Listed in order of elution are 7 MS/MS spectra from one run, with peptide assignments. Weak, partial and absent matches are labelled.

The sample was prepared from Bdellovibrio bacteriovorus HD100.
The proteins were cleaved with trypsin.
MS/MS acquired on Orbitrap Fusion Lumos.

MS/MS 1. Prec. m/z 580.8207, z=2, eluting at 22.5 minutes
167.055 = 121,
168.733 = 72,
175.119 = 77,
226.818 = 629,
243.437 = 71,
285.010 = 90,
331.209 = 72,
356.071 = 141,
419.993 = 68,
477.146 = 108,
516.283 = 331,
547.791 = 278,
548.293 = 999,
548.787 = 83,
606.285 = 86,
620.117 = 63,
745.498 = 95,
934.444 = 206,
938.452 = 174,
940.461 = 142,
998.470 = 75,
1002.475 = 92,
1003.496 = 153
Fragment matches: no ion series assigned
Peptide call: no confident match

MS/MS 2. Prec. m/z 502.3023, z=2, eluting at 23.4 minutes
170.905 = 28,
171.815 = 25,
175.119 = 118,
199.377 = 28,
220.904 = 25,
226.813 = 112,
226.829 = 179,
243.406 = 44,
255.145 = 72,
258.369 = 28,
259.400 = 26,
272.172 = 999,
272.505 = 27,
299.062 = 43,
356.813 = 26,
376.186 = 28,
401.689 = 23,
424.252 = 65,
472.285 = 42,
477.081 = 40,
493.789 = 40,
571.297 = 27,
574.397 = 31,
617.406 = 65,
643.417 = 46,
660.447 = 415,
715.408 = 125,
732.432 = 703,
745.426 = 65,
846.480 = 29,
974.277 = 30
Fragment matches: no ion series assigned
Peptide call: none found

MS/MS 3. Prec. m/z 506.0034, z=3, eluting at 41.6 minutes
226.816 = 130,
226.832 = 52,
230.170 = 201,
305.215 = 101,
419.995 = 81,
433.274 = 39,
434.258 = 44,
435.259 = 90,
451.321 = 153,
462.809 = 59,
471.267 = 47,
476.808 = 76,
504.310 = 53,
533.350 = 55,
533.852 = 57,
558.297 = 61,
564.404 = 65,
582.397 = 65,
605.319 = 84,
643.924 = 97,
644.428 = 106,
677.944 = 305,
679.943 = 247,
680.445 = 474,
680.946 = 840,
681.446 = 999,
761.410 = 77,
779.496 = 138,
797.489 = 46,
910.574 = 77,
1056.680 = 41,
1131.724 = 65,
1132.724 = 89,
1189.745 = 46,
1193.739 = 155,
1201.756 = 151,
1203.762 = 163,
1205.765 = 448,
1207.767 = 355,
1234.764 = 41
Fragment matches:
- y1 +K(+304.21), 451.321
- y2 +I, 564.404
- b1 +(+304.21)-Q, 433.274
- b5^2+, 476.808
- b6^2+ +I, 533.350
- y6-17^2+, 533.852
- intact tag, 305.215
Peptide call: (+304.21)-QLLRHIK(+304.21) (confidence 0.40) or anything else (confidence 0.60)

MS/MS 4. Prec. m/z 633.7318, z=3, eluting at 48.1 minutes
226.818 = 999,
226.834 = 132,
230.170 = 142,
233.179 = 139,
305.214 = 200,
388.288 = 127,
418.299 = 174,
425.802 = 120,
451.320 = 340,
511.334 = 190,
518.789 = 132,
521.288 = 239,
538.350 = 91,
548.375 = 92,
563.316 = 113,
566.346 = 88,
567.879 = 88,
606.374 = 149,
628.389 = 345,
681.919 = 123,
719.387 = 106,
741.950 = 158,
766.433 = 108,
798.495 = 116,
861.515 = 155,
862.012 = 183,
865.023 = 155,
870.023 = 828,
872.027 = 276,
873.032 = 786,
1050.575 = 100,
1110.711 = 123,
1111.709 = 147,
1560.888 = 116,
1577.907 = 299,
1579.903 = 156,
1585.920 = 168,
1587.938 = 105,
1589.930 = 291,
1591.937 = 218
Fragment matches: no ion series assigned
Peptide call: no confident match

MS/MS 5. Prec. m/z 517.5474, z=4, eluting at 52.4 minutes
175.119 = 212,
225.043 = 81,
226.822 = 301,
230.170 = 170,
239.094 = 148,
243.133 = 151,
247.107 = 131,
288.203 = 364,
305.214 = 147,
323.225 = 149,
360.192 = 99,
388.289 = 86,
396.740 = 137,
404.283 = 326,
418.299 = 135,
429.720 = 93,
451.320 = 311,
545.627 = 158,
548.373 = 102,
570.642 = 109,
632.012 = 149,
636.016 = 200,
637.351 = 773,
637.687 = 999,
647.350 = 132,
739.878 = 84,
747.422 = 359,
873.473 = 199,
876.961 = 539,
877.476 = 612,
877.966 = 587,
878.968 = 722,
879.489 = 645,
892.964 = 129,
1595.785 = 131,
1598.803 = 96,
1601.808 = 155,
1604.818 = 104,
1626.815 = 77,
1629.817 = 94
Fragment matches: no ion series assigned
Peptide call: unknown

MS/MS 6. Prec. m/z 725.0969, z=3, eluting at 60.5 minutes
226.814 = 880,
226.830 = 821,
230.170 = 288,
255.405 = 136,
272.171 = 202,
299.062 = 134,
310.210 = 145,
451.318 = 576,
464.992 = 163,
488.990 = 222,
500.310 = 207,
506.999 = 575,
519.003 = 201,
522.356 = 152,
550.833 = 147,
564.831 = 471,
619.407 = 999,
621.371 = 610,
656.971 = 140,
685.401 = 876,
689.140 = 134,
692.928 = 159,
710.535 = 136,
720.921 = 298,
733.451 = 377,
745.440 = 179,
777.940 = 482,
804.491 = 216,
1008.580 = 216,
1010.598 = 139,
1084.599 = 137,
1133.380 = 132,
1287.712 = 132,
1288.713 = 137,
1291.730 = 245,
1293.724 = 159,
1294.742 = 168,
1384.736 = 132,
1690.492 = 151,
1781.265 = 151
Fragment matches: no ion series assigned
Peptide call: unidentified

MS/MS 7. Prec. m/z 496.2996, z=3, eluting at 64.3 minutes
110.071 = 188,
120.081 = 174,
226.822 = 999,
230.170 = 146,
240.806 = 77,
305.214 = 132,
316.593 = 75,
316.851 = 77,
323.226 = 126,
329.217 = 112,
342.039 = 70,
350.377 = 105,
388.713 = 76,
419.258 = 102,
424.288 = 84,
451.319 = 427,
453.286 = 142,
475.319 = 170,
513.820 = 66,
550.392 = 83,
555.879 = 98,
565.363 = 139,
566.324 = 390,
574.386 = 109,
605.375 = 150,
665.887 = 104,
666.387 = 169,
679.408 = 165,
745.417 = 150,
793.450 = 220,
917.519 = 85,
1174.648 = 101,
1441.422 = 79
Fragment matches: no ion series assigned
Peptide call: not identified